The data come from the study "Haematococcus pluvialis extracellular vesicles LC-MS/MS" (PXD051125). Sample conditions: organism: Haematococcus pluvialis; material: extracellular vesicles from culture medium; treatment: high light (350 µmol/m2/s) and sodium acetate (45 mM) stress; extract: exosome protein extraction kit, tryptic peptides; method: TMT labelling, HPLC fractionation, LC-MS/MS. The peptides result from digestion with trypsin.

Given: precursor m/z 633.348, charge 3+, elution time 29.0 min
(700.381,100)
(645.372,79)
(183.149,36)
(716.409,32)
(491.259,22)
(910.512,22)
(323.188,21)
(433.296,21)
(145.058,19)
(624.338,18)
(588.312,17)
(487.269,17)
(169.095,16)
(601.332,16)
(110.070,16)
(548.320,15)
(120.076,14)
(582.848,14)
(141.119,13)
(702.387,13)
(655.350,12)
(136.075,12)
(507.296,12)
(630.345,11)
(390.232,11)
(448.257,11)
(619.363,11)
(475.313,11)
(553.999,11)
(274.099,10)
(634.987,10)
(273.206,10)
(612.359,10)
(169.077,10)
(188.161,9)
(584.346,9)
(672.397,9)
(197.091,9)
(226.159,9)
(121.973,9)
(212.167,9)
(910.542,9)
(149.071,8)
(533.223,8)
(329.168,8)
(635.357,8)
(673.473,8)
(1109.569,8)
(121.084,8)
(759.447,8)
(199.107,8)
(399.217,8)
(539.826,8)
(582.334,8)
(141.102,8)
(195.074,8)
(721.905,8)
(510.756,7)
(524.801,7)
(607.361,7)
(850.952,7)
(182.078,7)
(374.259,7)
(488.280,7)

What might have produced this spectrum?
- [TMT6plex]-AADVNPISGQAPDGK[TMT6plex] (confidence 0.99)

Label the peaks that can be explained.
y4++ (323.188), y2 (433.296), b3 (487.269), y3 (548.320), y4 (645.372), b5 (700.381), y5 (716.409), b7 (910.512)

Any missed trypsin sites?
No.

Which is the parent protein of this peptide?
SAP domain-containing protein (HaLaN_29199, A0A6A0ABY2, Haematococcus lacustris), residues 134 to 148.